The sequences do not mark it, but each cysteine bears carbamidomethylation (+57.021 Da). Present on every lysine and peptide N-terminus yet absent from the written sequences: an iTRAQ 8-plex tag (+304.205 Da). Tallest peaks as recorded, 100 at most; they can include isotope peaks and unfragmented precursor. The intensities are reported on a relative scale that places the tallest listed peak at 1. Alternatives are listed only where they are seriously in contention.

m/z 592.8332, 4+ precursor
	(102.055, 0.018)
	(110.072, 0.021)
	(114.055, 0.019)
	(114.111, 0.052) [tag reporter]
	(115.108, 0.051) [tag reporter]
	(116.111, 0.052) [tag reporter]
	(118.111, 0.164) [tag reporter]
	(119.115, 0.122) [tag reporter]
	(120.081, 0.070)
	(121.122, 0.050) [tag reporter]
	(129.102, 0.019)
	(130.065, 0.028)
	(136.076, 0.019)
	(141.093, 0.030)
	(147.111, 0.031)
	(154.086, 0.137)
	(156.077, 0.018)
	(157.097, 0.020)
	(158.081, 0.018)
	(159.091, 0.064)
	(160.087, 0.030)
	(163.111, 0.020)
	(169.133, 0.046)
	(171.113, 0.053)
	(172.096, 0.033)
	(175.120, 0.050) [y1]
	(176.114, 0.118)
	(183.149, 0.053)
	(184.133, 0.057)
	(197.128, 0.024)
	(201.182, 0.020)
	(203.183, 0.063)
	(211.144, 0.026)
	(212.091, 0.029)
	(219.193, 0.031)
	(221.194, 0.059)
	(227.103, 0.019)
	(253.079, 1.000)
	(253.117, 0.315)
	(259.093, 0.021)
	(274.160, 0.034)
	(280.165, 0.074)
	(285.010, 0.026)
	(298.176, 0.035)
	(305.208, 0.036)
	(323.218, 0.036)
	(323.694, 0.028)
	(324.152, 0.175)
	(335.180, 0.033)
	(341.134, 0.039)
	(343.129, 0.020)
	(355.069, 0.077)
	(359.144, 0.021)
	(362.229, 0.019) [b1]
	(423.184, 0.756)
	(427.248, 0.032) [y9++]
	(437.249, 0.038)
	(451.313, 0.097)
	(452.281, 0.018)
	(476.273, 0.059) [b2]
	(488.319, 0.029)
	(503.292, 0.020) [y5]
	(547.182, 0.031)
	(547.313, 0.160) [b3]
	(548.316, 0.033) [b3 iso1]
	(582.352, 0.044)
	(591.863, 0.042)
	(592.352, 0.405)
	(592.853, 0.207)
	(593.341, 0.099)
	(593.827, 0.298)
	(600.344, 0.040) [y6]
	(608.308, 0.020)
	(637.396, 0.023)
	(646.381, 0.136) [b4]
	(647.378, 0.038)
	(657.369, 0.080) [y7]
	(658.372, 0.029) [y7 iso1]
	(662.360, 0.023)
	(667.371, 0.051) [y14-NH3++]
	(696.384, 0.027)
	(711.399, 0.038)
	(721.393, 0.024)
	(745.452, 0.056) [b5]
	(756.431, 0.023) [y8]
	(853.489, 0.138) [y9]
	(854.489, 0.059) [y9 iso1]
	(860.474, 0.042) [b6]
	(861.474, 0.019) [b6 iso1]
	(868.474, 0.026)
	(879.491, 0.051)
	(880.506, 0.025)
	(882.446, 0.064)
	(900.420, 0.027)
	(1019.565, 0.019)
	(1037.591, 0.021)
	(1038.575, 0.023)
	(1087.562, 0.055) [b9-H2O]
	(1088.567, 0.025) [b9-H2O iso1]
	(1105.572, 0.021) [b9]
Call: GNAVVDTGSPISIPVGPGTLGR, 99%
Modifications: only the fixed ones
Chemical formula: C96[13C]7H174N29[15N]O33
Mass error: -1.2 ppm
Intensity explained: 22%
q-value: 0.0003

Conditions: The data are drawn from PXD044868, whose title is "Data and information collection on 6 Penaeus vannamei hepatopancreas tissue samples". Derived from Penaeus vannamei. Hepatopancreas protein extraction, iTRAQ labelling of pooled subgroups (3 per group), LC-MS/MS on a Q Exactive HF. The proteins had been digested by trypsin. The measurements were made on Q Exactive HF.